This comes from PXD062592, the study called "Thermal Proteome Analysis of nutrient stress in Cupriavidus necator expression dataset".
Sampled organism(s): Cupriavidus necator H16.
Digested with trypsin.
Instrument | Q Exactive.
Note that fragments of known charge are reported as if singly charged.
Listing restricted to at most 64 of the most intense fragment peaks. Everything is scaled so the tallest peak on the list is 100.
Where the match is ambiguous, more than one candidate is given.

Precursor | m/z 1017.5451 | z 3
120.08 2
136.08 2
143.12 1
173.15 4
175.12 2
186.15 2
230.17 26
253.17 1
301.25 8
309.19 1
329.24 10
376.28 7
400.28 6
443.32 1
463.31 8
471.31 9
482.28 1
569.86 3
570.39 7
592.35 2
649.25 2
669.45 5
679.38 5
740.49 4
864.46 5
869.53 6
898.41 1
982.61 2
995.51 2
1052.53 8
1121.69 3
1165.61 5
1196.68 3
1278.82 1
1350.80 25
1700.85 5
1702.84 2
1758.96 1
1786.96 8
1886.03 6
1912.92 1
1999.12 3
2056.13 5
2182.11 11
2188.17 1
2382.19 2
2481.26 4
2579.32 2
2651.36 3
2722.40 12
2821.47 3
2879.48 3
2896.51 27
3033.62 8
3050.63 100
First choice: (+229.16)-VAAVVAELRPDGSYEVIGMGQSESK(+229.16) (99%)
PTMs: a TMT 6/10/11-plex tag on the N-terminus and a TMT 6/10/11-plex tag on K25; Elemental formula: C127[13C]8H222N32[15N]2O43S; Intensity explained: 84%; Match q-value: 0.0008; Species: Cupriavidus necator; Neutral mass: 3049.613 Da
Peak annotations: 136.08 = imm. Y, 230.17 = whole tag, 301.25 = a1+, 329.24 = b1+, 376.28 = y1+, 400.28 = b2+, 443.32 = a3+, 463.31 = y2+, 471.31 = b3+, 482.28 = LRPD internal, 569.86 = b9++, 570.39 = b4+, 592.35 = y3+, 649.25 = PDGSYE internal, 669.45 = b5+, 679.38 = y4+, 740.49 = b6+, 864.46 = y6+, 869.53 = b7+, 982.61 = b8+, 995.51 = y7+, 1052.53 = y8+, 1121.69 = b9-NH3+, 1165.61 = y9+, 1350.80 = b11+, 1700.85 = y14+, 1758.96 = a15+, 1786.96 = b15+, 1886.03 = b16+, 1912.92 = y16+, 1999.12 = b17+, 2056.13 = b18+, 2182.11 = y18+, 2382.19 = y20+, 2481.26 = y21+, 2651.36 = y23+, 2722.40 = y24+, 3050.63 = prec+